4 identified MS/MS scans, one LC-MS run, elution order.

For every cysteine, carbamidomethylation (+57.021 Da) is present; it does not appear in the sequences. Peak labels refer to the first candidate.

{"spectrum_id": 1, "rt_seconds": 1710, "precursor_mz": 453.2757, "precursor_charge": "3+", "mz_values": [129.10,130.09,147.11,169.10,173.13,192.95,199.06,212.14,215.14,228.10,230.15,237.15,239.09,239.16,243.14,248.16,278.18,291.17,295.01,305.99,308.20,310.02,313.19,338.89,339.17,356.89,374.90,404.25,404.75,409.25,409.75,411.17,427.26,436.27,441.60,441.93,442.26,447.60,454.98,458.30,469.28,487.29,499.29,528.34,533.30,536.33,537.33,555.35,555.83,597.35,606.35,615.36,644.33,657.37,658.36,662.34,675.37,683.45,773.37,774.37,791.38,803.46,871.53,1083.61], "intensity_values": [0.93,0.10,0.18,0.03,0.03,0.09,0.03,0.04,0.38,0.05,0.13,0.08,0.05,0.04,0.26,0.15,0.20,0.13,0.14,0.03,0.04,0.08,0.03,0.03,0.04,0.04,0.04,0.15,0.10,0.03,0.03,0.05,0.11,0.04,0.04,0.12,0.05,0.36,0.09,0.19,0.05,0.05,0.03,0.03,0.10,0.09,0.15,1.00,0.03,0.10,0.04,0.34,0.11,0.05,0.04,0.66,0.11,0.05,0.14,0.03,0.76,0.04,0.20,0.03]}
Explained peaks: y1+ +K at 147.11 | y2+ +T at 248.16 | y4+ +PL at 458.30 | y5+ +P at 555.35 | y5++ at 278.18 | y6+ +K at 683.45 | y8+ +ST at 871.53 | y8++ at 436.27 | y10++ +SI at 536.33 | y12++ +GT at 615.36 | b5+ at 487.29 | b7+ +ST at 675.37 | b8+ +K at 803.46 | b10++ +PP at 499.29 | b11++ +L at 555.83 | b12++ +T at 606.35 | y1-H2O+ at 129.10 | y1-NH3+ at 130.09 | y2-H2O+ at 230.15 | y5-H2O+ at 537.33 | y8-H2O++ at 427.26 | b2-NH3+ at 169.10 | b5-H2O+ at 469.28 | b7-H2O+ at 657.37 | b9-NH3++ at 442.26 | b12-H2O++ at 597.35 | parent-NH3+++ at 447.60 | internal LT at 215.14 | internal PPL at 308.20 | internal PPLT at 409.25
Peptide: KGTSISTKPPLTK
Posterior probability: 0.99
Other contenders: nothing close

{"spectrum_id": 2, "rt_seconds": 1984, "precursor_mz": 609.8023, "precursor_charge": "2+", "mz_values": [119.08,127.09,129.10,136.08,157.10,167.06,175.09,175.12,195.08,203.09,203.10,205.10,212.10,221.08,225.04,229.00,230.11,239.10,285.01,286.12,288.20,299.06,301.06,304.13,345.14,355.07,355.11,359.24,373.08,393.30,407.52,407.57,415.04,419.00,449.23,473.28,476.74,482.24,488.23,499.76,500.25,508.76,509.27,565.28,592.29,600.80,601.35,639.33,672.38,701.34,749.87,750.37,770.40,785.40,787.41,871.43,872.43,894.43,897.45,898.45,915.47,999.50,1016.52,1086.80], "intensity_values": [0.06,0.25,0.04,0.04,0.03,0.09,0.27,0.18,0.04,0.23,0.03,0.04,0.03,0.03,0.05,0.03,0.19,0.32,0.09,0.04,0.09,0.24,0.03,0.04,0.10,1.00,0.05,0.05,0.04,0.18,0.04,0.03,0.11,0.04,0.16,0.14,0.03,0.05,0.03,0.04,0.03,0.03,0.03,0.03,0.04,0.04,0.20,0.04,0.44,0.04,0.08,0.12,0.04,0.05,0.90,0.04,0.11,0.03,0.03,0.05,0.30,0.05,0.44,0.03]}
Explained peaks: y1+ +R at 175.12 | y2+ +L at 288.20 | y3+ +A at 359.24 | y4+ +N at 473.28 | y5+ +Q at 601.35 | y6+ +A at 672.38 | y7+ +D at 787.41 | y8+ +Q at 915.47 | y9+ +T at 1016.52 | y9++ at 508.76 | b2+ +AM at 203.09 | b3+ +T at 304.13 | y8-NH3+ at 898.45 | y8-H2O++ at 449.23 | y9-NH3+ at 999.50 | y9-H2O++ at 499.76 | y9-NH3++ at 500.25 | y10-H2O++ at 565.28 | b3-H2O+ at 286.12 | a2+ at 175.09 | parent-H2O++ at 600.80 | internal TQ-H2O at 212.10 | internal TQ at 230.11 | internal TQD at 345.14
Peptide: AMTQDAQNALR
Posterior probability: 0.99
Other contenders: nothing close

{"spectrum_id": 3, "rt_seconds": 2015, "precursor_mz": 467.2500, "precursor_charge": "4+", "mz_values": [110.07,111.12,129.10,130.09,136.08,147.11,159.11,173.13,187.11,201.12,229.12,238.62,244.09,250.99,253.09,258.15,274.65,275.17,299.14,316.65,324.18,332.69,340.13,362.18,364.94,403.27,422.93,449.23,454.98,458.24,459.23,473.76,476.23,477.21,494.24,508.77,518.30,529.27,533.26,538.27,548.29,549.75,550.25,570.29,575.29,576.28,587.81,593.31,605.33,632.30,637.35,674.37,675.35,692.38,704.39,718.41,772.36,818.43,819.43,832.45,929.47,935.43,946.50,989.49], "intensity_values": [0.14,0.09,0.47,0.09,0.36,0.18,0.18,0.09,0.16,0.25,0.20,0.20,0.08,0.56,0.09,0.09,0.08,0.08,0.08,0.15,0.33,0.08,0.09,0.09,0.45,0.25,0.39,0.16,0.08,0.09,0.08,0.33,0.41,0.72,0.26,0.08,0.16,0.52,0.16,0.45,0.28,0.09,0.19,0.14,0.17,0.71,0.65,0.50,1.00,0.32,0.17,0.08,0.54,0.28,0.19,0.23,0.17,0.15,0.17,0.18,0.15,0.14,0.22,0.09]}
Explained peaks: y1+ +K at 147.11 | y2+ +Q at 275.17 | y3+ +K at 403.27 | y4+ +D at 518.30 | y5+ +S at 605.33 | y6+ +L at 718.41 | y7+ +N at 832.45 | y8+ +N at 946.50 | y8++ at 473.76 | y9++ +E at 538.27 | y10++ +V at 587.81 | y11++ +V at 637.35 | b4+ at 494.24 | b5+ +V at 593.31 | b6+ +V at 692.38 | y1-H2O+ at 129.10 | y1-NH3+ at 130.09 | y2-NH3+ at 258.15 | y8-NH3+ at 929.47 | y9-H2O++ at 529.27 | b3-NH3+ at 362.18 | b4-H2O+ at 476.23 | b4-NH3+ at 477.21 | b4-H2O++ at 238.62 | b5-H2O+ at 575.29 | b5-NH3+ at 576.28 | b6-H2O+ at 674.37 | b6-NH3+ at 675.35 | b9-H2O++ at 508.77 | internal LS-CO at 173.13 | internal LS at 201.12 | internal VE at 229.12 | internal EN at 244.09 | internal HD at 253.09 | imm H at 110.07
Peptide: QLHDVVVENNLSDKQK
Posterior probability: 0.99
Other contenders: nothing close

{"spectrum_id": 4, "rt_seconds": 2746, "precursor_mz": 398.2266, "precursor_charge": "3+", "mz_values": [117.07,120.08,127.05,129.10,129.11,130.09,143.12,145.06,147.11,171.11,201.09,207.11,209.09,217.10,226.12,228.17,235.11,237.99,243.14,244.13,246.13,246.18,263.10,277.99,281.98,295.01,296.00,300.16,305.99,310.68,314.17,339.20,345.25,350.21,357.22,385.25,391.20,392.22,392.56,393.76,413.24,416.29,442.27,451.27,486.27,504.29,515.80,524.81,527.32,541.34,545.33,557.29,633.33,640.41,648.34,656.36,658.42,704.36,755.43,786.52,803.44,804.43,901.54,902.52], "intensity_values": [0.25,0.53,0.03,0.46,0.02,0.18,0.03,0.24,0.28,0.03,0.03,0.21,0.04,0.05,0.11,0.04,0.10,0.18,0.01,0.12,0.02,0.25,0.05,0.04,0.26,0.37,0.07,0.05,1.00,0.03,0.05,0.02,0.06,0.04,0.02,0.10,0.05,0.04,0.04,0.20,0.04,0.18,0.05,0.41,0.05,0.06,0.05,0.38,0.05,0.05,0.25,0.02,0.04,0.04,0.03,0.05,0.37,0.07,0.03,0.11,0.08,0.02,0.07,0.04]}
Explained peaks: y1+ +K at 147.11 | y2+ +V at 246.18 | y3+ +V at 345.25 | y4+ +A at 416.29 | y5+ +E at 545.33 | y6+ +L at 658.42 | y7+ +K at 786.52 | y7++ at 393.76 | y8+ +D at 901.54 | y8++ at 451.27 | y9++ +F at 524.81 | y9+++ at 350.21 | b2+ +GS at 145.06 | b6+ at 648.34 | y1-H2O+ at 129.10 | y1-NH3+ at 130.09 | y2-H2O+ at 228.17 | y5-H2O+ at 527.32 | y6-H2O+ at 640.41 | y7-NH3++ at 385.25 | y8-H2O++ at 442.27 | y9-H2O++ at 515.80 | b2-H2O+ at 127.05 | a2+ at 117.07 | parent-H2O+++ at 392.22 | internal AV-CO at 143.12 | internal AV at 171.11 | internal EA at 201.09 | internal SF-CO at 207.11 | internal SF-H2O at 217.10 | internal SF at 235.11 | internal LE at 243.14 | internal DK at 244.13 | internal FD at 263.10 | internal EAV at 300.16 | internal LEA at 314.17 | internal DKL at 357.22 | internal FDK at 391.20 | internal LEAV at 413.24 | internal FDKL at 504.29 | imm F at 120.08 | parent-H2O+++ isotope at 392.56
Peptide: GSFDKLEAVVK
Posterior probability: 0.99
Other contenders: nothing close

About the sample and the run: The sample was sourced from Homo sapiens. Fragmentation type: HCD.